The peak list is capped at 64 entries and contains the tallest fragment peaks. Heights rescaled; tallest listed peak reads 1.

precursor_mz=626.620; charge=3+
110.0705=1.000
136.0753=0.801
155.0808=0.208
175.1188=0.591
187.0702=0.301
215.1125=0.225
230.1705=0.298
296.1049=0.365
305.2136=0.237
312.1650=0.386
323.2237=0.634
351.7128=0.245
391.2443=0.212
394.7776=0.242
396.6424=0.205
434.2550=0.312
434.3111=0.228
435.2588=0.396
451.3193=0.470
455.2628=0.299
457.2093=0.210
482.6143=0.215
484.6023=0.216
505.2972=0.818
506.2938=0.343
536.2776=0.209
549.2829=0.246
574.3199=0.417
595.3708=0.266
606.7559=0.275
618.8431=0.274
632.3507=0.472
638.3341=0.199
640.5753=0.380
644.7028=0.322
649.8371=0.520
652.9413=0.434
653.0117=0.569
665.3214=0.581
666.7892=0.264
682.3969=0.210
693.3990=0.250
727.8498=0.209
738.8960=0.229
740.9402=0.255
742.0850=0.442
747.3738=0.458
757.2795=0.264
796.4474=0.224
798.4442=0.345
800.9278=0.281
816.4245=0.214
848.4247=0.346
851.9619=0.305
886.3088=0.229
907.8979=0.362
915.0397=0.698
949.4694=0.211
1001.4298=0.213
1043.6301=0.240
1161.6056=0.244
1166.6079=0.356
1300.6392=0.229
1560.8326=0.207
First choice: [TMTpro]-EAC[Carbamidomethyl]YGDMDGFPGVR, probability 90%
Modified residues: a TMTpro tag on the N-terminus and carbamidomethylation on C3
Monoisotopic mass: 1876.8409 Da
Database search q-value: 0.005
Protein: Brevican core protein (BCAN, Q96GW7)
Protein positions: 222-235
Species: Homo sapiens
Order not shown by the fragments: Y4-M7, G9-V13
Matched peaks:
110.0705=1.000 [?]
136.0753=0.801 [immonium Y]
155.0808=0.208 [?]
175.1188=0.591 [y1]
187.0702=0.301 [?]
215.1125=0.225 [?]
230.1705=0.298 [?]
296.1049=0.365 [?]
305.2136=0.237 [tag ion]
312.1650=0.386 [?]
323.2237=0.634 [?]
351.7128=0.245 [?]
391.2443=0.212 [?]
394.7776=0.242 [?]
396.6424=0.205 [?]
434.2550=0.312 [b1]
434.3111=0.228 [?]
435.2588=0.396 [?]
451.3193=0.470 [?]
455.2628=0.299 [?]
457.2093=0.210 [?]
482.6143=0.215 [?]
484.6023=0.216 [?]
505.2972=0.818 [b2]
506.2938=0.343 [?]
536.2776=0.209 [?]
549.2829=0.246 [?]
574.3199=0.417 [?]
595.3708=0.266 [?]
606.7559=0.275 [?]
618.8431=0.274 [?]
632.3507=0.472 [y6]
638.3341=0.199 [?]
640.5753=0.380 [?]
644.7028=0.322 [?]
649.8371=0.520 [?]
652.9413=0.434 [?]
653.0117=0.569 [?]
665.3214=0.581 [b3]
666.7892=0.264 [?]
682.3969=0.210 [?]
693.3990=0.250 [?]
727.8498=0.209 [?]
738.8960=0.229 [?]
740.9402=0.255 [?]
742.0850=0.442 [?]
747.3738=0.458 [y7]
757.2795=0.264 [?]
796.4474=0.224 [?]
798.4442=0.345 [?]
800.9278=0.281 [?]
816.4245=0.214 [?]
848.4247=0.346 [?]
851.9619=0.305 [?]
886.3088=0.229 [?]
907.8979=0.362 [?]
915.0397=0.698 [?]
949.4694=0.211 [?]
1001.4298=0.213 [?]
1043.6301=0.240 [?]
1161.6056=0.244 [?]
1166.6079=0.356 [?]
1300.6392=0.229 [?]
1560.8326=0.207 [?]

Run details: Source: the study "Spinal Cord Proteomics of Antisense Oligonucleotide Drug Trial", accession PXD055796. This one is from Homo sapiens. Sample conditions: run type: fraction series; material: spinal cord tissue; extract: high-pH reversed-phase peptide fraction; fraction: 49. The enzyme used for digestion was trypsin. Run on Orbitrap Astral, fragmented with HCD.